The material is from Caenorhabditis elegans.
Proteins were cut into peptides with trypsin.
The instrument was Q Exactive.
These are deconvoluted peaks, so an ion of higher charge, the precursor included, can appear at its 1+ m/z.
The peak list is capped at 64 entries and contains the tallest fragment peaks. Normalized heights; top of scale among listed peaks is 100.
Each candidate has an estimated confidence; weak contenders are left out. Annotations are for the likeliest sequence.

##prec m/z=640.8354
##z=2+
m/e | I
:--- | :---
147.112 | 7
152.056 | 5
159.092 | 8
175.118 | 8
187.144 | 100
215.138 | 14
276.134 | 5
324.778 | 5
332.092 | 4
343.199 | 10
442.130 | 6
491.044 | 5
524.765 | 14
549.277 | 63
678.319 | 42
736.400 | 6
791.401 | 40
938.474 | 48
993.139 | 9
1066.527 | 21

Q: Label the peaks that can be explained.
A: y1 at 175.118 | y5 at 549.277 | y6 at 678.319 | y7 at 791.401 | y8 at 938.474 | y9 at 1066.527 | b2 at 215.138 | b3 at 343.199 | y9-H2O 2+ at 524.765 | a2 at 187.144 | int QF at 276.134

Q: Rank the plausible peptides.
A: TIQFIEGPYGR [0.95]

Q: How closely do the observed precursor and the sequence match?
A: Calc. m/z 640.8353, error +0.1 ppm.

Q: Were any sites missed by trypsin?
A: Zero missed sites.

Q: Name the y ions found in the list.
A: y1, y5, y6, y7, y8 and y9.